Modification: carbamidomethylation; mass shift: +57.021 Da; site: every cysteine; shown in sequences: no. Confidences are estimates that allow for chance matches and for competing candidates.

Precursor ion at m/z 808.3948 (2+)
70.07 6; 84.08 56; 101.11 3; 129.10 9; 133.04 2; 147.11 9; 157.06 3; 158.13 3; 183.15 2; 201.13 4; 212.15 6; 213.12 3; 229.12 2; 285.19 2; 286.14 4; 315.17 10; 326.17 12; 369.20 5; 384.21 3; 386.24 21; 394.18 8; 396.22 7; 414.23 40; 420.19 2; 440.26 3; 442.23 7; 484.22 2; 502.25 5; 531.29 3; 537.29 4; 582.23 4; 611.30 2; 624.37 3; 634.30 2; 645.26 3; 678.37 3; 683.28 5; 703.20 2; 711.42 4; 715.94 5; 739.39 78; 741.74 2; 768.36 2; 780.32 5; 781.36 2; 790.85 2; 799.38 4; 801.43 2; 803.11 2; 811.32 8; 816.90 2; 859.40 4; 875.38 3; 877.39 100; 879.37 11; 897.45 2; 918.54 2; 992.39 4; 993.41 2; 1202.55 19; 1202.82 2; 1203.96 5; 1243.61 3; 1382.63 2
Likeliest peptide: KGEVPIDPPTGMCSK (0.99)
Modifications: only the fixed ones | Elemental formula: C68H114N18O23S2 | Monoisotopic mass: 1614.7746 Da | Precursor error: +0.3 ppm | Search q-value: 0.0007
What each peak is: Imm-P = 70.07, Imm-K-NH3 = 84.08, a1 = 101.11, y1-H2O = 129.10, Imm-C(cam) = 133.04, y1 = 147.11, a2 = 158.13, int EV = 229.12, int GEV = 286.14, b3 = 315.17, int EVP = 326.17, a4 = 386.24, y3 = 394.18, b4-H2O = 396.22, b4 = 414.23, int PPTGM = 484.22, b11-H2O++ = 537.29, y5 = 582.23, b6 = 624.37, y6 = 683.28, b7 = 739.39, precursor-H2O++ = 799.38, y8 = 877.39, y11 = 1202.55, b13 = 1382.63

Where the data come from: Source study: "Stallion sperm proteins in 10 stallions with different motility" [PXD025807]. Derived from Equus caballus. Sample conditions: material: spermatozoa; method: reversed-phase UHPLC, positive ESI, Q-TOF, auto MS/MS, label-free. Enzyme: trypsin. Fragmentation type: CID.